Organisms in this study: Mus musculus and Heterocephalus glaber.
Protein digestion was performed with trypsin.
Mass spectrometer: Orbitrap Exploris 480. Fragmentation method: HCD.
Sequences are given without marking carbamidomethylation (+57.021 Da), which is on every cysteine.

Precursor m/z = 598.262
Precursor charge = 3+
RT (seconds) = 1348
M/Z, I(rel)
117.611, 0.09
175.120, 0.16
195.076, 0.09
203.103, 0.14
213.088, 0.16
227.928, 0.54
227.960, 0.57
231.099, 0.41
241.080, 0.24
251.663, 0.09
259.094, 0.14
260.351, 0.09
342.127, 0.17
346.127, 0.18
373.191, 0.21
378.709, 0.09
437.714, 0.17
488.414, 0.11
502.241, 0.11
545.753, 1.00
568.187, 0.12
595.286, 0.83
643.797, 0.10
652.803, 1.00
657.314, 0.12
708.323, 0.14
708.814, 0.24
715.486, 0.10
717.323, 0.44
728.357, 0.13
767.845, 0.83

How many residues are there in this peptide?
It has 15 residues.

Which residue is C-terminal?
Arginine, R.

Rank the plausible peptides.
1. EETEDVSEEAPMRDR [firm, 99%]

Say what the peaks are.
175.120 -> y1, 373.191 -> y6^2, 437.714 -> y7^2, 502.241 -> y8^2, 545.753 -> y9^2, 595.286 -> y10^2, 652.803 -> y11^2, 717.323 -> y12^2, 767.845 -> y13^2, 259.094 -> b2, 657.314 -> y5-NH3, 728.357 -> y6-NH3, 643.797 -> y11-H2O^2, 708.323 -> y12-H2O^2, 708.814 -> y12-NH3^2, 241.080 -> b2-H2O, 342.127 -> b3-H2O, 231.099 -> a2, 346.127 -> int TED

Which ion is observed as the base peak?
That's y9^2 at m/z 545.753, in other words the last 9 residues (SEEAPMRDR), charge 2+.

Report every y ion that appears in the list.
y1, y6, y7, y8, y9, y10, y11, y12 and y13.

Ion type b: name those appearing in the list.
b2.

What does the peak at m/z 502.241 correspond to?
mz=502.241; ion=y8^2; description=the last 8 residues (EEAPMRDR), charge 2+